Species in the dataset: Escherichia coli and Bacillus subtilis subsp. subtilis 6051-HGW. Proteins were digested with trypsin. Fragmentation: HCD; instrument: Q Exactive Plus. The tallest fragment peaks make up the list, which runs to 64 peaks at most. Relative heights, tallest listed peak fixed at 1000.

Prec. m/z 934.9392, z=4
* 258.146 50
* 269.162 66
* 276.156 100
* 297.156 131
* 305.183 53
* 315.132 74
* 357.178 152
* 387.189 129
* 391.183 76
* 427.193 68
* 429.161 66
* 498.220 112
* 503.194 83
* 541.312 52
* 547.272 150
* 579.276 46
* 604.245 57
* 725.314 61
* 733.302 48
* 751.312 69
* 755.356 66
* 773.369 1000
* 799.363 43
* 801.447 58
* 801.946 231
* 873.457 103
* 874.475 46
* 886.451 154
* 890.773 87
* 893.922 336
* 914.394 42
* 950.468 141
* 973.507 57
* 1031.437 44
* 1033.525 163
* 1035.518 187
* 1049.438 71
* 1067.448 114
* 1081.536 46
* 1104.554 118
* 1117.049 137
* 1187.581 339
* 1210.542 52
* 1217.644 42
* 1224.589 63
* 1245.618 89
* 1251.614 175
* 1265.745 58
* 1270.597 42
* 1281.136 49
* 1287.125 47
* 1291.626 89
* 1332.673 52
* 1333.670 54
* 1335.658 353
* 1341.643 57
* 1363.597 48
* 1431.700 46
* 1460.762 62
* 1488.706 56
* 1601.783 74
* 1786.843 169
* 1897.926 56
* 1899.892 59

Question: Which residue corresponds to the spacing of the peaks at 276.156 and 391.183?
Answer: The separation is 115.027, consistent with aspartate (D) at residue mass 115.027.

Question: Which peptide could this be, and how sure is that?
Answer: GQEGMTFSTQPAGAPDTDWLADKDIAFLPEGVDEK
Reliability: 99%

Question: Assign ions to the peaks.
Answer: 276.156 y2+, 391.183 y3+, 547.272 y5+, 773.369 y7+, 387.189 y7++, 886.451 y8+, 1033.525 y9+, 1104.554 y10+, 1217.644 y11+, 1332.673 y12+, 1460.762 y13+, 973.507 y17++, 1081.536 y19++, 1187.581 y21++, 1251.614 y23++, 1287.125 y24++, 1335.658 y25++, 890.773 y25+++, 315.132 b3+, 503.194 b5+, 604.245 b6+, 751.312 b7+, 1067.448 b10+, 1363.597 b14+, 258.146 y2-H2O+, 755.356 y7-H2O+, 733.302 b7-H2O+, 1049.438 b10-H2O+, 297.156 int(QPA), 429.161 int(PDTD), 498.220 int(PEGVD), 1333.670 y12+ M+1

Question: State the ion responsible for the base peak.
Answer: m/z 773.369 is assigned as y7+, that is, the last 7 residues (PEGVDEK), charge 1+.